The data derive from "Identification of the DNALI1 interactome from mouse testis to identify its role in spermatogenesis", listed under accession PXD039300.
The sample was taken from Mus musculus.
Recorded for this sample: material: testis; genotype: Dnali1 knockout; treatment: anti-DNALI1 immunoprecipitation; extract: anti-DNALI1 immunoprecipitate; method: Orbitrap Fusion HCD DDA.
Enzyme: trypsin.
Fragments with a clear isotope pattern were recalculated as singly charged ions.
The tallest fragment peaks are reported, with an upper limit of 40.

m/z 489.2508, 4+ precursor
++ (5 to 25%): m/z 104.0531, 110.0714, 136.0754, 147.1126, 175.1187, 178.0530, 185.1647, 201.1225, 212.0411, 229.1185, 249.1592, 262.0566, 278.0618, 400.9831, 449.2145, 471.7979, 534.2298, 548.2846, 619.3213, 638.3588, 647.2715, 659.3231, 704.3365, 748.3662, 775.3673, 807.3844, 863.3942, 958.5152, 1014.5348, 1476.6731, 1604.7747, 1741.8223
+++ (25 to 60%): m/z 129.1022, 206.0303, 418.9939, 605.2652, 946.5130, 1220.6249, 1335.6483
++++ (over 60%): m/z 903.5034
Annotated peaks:
175.1187 y(1)
647.2715 y(5)
775.3673 y(6)
1476.6731 y(12)
1604.7747 y(13)
1741.8223 y(14)
185.1647 a(2)
110.0714 imm(H)
Leading candidate: IVHKGDEC[+71.0371]ILKDNNER - long shot
Precursor neutral mass: 1952.974 Da